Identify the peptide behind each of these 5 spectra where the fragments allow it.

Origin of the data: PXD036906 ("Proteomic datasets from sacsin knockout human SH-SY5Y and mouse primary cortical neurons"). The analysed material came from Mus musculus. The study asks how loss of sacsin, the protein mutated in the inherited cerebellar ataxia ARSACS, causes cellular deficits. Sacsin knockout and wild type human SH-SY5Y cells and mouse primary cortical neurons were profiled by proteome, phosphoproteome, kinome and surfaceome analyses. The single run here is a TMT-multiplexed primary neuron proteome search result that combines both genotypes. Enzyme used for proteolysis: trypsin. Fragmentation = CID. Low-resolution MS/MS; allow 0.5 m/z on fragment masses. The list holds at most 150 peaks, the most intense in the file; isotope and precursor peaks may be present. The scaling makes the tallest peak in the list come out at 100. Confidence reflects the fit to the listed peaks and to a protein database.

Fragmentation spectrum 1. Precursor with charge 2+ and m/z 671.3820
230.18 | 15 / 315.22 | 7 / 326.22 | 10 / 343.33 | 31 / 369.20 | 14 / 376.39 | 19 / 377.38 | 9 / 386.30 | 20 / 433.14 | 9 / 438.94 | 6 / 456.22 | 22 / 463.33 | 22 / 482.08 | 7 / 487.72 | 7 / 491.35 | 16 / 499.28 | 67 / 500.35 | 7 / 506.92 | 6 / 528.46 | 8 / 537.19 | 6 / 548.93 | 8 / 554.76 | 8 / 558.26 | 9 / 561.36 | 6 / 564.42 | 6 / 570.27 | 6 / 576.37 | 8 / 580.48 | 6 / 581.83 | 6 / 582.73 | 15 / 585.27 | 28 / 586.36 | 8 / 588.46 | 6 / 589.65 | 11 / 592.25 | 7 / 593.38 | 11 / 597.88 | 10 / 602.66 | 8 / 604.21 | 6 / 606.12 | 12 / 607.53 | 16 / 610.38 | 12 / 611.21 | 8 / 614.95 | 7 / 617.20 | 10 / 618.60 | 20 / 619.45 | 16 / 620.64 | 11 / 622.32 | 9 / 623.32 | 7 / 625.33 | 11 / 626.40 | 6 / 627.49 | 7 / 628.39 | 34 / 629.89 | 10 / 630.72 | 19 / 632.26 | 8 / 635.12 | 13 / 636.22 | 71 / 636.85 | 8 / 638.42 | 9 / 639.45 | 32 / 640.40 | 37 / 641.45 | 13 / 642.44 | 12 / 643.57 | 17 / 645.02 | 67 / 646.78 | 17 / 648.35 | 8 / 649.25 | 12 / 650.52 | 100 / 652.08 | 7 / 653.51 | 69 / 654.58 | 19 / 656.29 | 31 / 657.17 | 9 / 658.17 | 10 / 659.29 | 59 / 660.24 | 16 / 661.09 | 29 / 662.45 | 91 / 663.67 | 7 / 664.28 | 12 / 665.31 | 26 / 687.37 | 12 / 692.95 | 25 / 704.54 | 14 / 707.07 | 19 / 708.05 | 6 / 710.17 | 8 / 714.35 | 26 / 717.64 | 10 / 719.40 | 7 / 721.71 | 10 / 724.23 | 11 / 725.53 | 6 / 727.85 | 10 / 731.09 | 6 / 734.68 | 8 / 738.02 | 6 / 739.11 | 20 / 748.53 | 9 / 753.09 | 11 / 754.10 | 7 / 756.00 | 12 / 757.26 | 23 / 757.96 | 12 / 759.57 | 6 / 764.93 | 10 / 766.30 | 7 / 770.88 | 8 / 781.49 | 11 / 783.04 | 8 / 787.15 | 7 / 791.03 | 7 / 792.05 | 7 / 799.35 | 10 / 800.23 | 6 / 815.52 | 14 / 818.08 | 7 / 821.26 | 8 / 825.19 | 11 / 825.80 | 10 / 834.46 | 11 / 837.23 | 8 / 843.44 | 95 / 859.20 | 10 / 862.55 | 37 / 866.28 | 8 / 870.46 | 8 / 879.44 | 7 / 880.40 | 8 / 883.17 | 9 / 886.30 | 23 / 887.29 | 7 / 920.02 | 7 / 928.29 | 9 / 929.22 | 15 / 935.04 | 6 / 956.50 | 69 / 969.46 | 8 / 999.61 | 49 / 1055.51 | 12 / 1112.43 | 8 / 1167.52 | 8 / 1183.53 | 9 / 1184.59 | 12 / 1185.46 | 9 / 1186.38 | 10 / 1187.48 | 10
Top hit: [TMT6plex]-LLEEEIPGGR
Reliability: 0.99
Molecular formula: C56[13C]4H101N14[15N]O19; Matched intensity: 25%; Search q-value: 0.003; Source protein: Abl interactor 2 (Abi2, P62484); Species: Mus musculus; Specificity: one end was not made by the enzyme
What each peak is: 843.44 = b5, 662.45 = prec-18^2+, 956.50 = b6, 499.28 = y5, 999.61 = y9, 628.39 = y6, 343.33 = b1, 585.27 = b3, 714.35 = b4, 886.30 = y8, 757.26 = y7, 456.22 = b2, 386.30 = y4, 1167.52 = b9, 586.36 = b3 isotope, 315.22 = a1, 887.29 = y8 isotope

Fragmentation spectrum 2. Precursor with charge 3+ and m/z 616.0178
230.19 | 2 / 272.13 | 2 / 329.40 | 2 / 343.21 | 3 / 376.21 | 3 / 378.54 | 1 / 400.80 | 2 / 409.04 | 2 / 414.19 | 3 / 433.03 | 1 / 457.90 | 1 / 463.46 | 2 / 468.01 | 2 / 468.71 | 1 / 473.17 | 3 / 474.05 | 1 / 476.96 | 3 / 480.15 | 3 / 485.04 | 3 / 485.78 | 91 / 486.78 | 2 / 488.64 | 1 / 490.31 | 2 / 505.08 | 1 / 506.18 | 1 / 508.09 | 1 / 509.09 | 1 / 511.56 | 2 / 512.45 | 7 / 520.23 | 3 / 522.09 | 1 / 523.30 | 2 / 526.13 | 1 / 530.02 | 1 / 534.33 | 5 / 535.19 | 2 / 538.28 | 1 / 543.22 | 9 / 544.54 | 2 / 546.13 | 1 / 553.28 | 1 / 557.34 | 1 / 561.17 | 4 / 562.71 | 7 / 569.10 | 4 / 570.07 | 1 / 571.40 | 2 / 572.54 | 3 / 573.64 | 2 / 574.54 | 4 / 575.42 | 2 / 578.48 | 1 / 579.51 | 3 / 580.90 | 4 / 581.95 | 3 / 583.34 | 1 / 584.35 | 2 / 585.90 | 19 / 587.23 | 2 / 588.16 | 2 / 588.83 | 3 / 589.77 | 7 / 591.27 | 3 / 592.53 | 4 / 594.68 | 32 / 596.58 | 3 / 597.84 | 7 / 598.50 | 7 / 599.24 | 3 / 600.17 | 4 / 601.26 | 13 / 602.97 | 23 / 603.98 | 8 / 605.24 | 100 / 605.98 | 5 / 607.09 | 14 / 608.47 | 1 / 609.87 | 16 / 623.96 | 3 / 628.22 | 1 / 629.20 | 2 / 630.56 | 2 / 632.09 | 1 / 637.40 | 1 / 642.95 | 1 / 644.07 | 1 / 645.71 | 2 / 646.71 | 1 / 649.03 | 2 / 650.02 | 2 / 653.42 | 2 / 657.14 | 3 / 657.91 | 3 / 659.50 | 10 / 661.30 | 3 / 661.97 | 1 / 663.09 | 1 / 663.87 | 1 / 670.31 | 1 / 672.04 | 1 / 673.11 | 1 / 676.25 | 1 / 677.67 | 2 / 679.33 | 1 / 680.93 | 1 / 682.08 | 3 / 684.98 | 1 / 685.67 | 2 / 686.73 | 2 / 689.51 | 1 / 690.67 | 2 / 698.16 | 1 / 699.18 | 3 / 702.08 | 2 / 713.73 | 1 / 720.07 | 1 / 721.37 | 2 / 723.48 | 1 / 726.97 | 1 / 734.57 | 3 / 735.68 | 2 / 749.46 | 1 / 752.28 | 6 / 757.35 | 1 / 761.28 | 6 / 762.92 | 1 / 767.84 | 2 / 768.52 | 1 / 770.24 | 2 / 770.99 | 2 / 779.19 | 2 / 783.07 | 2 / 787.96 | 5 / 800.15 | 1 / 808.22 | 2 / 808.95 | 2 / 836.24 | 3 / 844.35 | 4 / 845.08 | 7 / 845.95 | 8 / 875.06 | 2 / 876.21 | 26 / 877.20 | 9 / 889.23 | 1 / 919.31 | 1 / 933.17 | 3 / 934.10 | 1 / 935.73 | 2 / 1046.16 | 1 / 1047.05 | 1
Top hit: [TMT6plex]-LAAEFN[Deamidated]GLTLTGRPR
Reliability: 0.99
Molecular formula: C79[13C]4H137N22[15N]O24; Matched intensity: 25%; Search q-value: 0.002; Source protein: Ankyrin repeat domain 34A (Ankrd34a, B2RW11); Species: Mus musculus
What each peak is: 485.78 = y9^2+, 876.21 = b6, 609.87 = prec-18^3+, 877.20 = b6 isotope, 543.22 = y10^2+, 752.28 = y14^2+, 761.28 = b5, 414.19 = b2, 699.18 = y6, 343.21 = b1, 272.13 = y2

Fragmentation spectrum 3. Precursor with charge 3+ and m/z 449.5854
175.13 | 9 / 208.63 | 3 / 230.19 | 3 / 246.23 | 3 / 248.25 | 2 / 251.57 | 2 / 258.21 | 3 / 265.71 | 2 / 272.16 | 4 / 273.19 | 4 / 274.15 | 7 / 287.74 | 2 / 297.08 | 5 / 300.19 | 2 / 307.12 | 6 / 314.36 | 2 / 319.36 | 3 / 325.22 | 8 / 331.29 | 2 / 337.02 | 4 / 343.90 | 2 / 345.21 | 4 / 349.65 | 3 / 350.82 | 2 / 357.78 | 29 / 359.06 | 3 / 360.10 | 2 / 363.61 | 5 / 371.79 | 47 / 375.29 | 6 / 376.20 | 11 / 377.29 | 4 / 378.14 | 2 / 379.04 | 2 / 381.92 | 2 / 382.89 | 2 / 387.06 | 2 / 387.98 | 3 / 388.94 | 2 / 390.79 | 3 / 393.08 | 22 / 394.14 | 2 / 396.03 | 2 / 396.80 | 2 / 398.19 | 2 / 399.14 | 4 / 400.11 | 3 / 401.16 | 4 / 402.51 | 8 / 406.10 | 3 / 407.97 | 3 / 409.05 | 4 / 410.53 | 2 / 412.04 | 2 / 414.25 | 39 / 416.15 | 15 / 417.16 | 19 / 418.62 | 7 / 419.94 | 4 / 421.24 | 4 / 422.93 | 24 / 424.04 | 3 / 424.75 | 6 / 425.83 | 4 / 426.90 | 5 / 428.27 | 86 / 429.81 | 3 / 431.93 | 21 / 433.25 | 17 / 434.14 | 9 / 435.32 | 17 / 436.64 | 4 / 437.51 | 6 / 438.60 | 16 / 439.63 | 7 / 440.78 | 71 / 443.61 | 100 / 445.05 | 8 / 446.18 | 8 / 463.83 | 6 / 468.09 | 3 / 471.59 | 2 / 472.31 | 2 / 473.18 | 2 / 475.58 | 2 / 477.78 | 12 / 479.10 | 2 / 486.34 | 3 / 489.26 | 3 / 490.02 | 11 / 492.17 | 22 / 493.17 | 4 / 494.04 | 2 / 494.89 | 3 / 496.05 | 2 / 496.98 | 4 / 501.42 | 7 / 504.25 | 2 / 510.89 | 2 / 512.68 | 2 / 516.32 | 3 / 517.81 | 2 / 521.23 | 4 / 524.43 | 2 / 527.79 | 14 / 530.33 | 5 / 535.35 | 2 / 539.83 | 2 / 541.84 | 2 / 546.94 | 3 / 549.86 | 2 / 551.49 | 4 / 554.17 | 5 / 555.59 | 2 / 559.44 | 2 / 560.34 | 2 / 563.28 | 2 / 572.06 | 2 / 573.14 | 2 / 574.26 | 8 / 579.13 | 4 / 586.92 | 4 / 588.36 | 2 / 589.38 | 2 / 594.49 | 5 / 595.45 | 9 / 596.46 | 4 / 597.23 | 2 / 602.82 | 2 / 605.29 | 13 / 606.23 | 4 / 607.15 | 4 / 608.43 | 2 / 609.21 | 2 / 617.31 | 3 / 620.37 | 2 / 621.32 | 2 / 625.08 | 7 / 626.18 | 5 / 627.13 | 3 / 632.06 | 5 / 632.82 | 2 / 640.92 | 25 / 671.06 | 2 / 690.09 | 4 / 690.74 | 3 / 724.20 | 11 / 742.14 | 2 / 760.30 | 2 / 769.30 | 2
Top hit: unknown

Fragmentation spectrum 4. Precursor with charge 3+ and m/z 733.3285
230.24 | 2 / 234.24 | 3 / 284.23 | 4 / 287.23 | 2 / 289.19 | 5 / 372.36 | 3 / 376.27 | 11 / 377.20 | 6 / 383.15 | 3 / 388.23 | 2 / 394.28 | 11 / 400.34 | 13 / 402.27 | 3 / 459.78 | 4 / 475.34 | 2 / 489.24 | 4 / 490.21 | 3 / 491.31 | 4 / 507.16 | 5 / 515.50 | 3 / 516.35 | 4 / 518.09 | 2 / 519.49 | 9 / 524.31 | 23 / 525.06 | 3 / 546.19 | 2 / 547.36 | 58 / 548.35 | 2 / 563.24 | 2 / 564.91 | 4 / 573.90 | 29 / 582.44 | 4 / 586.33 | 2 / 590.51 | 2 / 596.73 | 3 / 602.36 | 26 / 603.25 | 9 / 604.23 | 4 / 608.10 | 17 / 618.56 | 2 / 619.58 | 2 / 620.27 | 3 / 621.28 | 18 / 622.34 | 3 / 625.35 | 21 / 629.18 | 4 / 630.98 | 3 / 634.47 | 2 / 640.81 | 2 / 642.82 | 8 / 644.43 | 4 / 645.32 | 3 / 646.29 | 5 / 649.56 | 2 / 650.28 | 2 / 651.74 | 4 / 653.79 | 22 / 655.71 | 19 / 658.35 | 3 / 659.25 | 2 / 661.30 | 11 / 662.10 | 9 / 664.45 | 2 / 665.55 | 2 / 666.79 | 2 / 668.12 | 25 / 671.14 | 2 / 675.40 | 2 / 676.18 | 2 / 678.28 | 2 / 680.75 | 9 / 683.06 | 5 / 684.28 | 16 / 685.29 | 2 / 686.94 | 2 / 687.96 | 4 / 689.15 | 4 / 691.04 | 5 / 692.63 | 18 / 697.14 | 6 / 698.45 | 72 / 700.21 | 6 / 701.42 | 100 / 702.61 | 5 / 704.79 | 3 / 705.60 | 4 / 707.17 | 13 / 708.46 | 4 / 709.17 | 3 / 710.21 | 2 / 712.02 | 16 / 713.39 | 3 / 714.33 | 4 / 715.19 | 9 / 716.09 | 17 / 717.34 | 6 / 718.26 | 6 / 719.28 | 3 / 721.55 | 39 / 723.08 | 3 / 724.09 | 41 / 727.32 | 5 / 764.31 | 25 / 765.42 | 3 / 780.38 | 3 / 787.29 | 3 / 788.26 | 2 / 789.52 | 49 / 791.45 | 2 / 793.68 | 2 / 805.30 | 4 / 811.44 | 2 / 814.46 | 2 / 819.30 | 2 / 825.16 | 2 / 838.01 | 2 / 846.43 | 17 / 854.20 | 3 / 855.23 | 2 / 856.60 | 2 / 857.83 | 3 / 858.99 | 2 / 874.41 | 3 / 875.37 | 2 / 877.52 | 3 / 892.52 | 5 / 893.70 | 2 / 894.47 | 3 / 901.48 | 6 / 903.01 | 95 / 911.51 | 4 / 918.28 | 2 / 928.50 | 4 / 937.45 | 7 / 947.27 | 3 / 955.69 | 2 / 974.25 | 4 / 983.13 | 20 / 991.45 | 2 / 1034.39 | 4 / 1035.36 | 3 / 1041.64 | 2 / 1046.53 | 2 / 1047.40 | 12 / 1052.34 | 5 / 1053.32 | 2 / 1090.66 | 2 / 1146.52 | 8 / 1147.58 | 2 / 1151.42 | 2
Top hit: [TMT6plex]-GEM[Oxidation]SNPGEVC[Carbamidomethyl]SALNLC[Carbamidomethyl]QS
Reliability: 0.70
Lower-ranked matches: [TMT6plex]-GEMSNP[Oxidation]GEVC[Carbamidomethyl]SALNLC[Carbamidomethyl]QS (prob. 0.20)
Source protein: Prosaposin (Psap, Q61207); Species: Mus musculus
What each peak is for the leading candidate: 903.01 = b15^2+, 789.52 = b13^2+, 724.09 = b12-18^2+, 573.90 = b9^2+, 764.31 = b5, 524.31 = b8^2+, 653.79 = b10^2+, 983.13 = b16^2+, 621.28 = y5, 846.43 = b14^2+, 1047.40 = b8, 376.27 = y3-18, 394.28 = y3, 1146.52 = b9, 507.16 = y4, 805.30 = y7, 765.42 = b5 isotope, 234.24 = y2, 622.34 = y5 isotope, 650.28 = b4, 287.23 = b1, 563.24 = b3, 1147.58 = b9 isotope

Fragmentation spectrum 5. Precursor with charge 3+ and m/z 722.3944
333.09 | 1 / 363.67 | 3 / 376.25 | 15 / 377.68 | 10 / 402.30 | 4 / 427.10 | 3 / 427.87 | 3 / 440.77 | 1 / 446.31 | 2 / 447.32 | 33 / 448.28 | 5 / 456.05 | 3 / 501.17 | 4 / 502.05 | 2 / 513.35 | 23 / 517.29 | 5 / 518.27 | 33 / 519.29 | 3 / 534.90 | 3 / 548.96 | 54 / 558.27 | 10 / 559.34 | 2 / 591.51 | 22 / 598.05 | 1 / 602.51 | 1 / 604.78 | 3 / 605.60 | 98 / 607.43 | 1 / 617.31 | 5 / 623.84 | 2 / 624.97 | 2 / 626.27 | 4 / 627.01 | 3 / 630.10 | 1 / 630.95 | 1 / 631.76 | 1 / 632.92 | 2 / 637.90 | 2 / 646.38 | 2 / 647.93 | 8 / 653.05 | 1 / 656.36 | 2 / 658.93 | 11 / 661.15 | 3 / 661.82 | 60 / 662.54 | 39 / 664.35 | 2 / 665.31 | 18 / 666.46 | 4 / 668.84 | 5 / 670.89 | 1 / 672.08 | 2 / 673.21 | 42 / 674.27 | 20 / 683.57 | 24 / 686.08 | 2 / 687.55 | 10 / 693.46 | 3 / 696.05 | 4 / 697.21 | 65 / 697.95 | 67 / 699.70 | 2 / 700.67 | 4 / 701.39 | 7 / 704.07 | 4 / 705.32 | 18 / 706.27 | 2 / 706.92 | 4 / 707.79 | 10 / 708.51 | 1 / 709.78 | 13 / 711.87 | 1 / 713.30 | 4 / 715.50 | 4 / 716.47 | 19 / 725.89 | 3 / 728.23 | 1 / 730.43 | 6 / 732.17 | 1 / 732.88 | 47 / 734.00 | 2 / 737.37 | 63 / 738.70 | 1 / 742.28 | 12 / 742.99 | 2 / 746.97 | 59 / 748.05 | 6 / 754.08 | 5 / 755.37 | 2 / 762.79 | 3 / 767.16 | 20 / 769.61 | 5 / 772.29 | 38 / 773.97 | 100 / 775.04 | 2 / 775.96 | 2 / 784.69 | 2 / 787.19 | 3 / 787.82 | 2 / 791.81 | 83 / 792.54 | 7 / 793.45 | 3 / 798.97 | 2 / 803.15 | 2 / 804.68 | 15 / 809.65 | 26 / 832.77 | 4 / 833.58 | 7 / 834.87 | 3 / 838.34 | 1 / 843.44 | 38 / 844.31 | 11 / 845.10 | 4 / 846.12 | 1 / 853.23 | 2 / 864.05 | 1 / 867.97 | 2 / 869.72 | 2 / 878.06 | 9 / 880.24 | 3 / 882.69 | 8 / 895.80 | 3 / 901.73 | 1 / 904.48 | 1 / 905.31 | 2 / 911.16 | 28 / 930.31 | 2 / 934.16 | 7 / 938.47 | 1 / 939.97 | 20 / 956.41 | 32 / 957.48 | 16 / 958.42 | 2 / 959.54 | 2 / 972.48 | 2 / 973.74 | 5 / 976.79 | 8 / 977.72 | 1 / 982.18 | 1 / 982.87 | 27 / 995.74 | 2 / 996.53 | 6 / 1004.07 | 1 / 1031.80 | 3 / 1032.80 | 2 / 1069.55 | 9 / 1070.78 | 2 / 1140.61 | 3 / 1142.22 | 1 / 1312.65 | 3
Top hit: [TMT6plex]-C[Carbamidomethyl]GGLHVGDAILAVN[Deamidated]GVNLR
Reliability: 0.95
Molecular formula: C90[13C]4H158N27[15N]O28S; Matched intensity: 40%; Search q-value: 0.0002; Source protein: Golgi-associated PDZ and coiled-coil motif-containing protein (Gopc, Q8BH60); Species: Mus musculus
What each peak is: 605.60 = b10^2+, 697.21 = b12^2+, 661.82 = b11^2+, 746.97 = b13^2+, 548.96 = b9^2+, 673.21 = y6, 772.29 = y7, 843.44 = y8, 956.41 = y9, 513.35 = b8^2+, 939.97 = b17^2+, 674.27 = y6 isotope, 716.47 = prec-18^3+, 957.48 = y9 isotope, 804.68 = b14^2+, 844.31 = y8 isotope, 558.27 = y5, 377.68 = b5^2+, 1069.55 = y10, 647.93 = y13-18^2+, 882.69 = b16^2+, 617.31 = b4, 501.17 = y4, 1312.65 = y13, 1140.61 = y11, 559.34 = y5 isotope